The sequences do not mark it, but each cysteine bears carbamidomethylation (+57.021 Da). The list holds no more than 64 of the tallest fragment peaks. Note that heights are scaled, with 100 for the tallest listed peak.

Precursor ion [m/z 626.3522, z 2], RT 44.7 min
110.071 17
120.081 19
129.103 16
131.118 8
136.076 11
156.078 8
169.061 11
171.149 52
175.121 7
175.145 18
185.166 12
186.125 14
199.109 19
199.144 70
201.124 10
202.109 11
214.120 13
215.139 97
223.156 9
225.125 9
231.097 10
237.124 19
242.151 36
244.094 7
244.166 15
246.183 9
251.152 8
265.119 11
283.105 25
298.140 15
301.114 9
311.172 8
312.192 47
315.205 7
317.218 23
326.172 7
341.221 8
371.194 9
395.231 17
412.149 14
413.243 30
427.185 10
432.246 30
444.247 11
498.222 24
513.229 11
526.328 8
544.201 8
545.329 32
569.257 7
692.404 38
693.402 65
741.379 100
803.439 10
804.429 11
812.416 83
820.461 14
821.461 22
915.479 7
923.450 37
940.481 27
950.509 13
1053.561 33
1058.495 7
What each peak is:
y2	244.166
y3	315.205
y4	444.247
y7	741.379
y7^2+	371.194
y8	812.416
y9	940.481
y10	1053.561
b2	199.144
y1-18	129.103
y9-17	923.450
a2	171.149
int. PAE	298.140
int. VIQ	341.221
int. PAEE	427.185
int. PAEEA	498.222
Top candidate: VVIQAPAEEAPK
ID confidence: secure, 99%
Could also be: none close
Modified residues: none
Chemical formula: C56H94N14O18
Error: +2.2 ppm

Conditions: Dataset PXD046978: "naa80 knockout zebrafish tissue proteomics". organism=Danio rerio. Zebrafish carrying CRISPR knockout alleles of naa80, the actin N-terminal acetyltransferase, were used to test whether Naa80 acetylates actins in vivo. Skeletal muscle, heart and gut from wild-type, heterozygous and homozygous (two allele) adult fish were analysed by shotgun proteomics to read actin N-terminal acetylation status. The sample: material: gut; genotype: wild type. Peptides were produced with trypsin as the protease. Which instrument and fragmentation? Orbitrap Exploris 480 and HCD.